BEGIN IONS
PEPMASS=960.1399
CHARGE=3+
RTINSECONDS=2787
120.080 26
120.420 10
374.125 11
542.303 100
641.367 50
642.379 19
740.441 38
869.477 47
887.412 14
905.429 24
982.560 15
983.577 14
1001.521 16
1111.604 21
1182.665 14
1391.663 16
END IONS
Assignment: QLNDTYGIIEEDFASAELEVVPAGAAR (0.90)
Mods: none; Elemental formula: C126H196N32O45; Share of listed intensity explained: 77%; Backbone bonds with an ion: 7 of 26; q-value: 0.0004; Stretches of unproven order: Q1-I8, I9-A16, P22-R27
Fragment ions:
120.080: immonium F
542.303: y6
641.367: y7
740.441: y8
869.477: y9
887.412: b8-H2O
905.429: b8
982.560: y10
1111.604: y11

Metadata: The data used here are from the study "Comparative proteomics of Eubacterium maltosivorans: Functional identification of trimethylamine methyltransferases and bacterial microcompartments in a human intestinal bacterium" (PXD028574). This sample is of Eubacterium maltosivorans origin. The protease used was trypsin. Mass spectrometer: Orbitrap Exploris 480. Fragmentation method: HCD.